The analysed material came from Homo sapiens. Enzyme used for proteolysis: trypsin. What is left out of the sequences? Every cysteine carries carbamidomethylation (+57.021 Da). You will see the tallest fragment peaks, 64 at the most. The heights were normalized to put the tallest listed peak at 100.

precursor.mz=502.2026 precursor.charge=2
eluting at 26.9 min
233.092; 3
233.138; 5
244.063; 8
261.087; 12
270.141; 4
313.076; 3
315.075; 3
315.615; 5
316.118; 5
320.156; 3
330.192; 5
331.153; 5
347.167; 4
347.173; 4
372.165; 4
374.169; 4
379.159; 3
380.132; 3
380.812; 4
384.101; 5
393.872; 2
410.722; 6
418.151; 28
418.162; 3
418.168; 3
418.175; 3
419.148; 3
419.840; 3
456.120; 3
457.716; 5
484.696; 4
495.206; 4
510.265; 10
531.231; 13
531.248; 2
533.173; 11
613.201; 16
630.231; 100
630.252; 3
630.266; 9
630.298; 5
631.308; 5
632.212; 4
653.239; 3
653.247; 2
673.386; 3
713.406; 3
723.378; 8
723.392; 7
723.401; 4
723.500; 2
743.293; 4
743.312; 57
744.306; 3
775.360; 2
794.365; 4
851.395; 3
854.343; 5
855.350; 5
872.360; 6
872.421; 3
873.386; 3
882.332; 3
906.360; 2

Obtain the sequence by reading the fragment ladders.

Precursor m/z = 502.2026, charge = 2+, neutral mass = 1002.391 Da.

y series, read from the C-terminus, beginning at water plus a proton (19.018):
y? 418.151: +399.133 = a gap of unknown composition
y? 533.173: +115.022 = D
y? 630.231: +97.058 = P
y? 743.312: +113.081 = L/I
y? 872.360: +129.048 = E
Step from the last y ion to MH+: 131.04 = M

b ladder, starting at 1.007 for a proton, read from the N-terminus:
b2 261.087: +260.080 = tentatively E + M, order unknown
b3 374.169: +113.082 = L/I

These singly charged ions give only part of the sequence: MELPD[399.133 Da]. I and L are not distinguished.

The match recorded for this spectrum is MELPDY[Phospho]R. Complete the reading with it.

399.133: Y[Phospho]R, 399.131 by calculation
The peptide's calculated mass is 1002.388 Da.

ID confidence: 99%
Explained peaks: [(233.092, "a2"), (261.087, "b2"), (315.615, "y4 2+"), (372.165, "y5 2+"), (374.169, "b3"), (418.151, "y2"), (456.120, "int PDY[Phospho]"), (533.173, "y3"), (613.201, "y4-NH3"), (630.231, "y4"), (743.312, "y5"), (854.343, "y6-H2O"), (872.360, "y6")]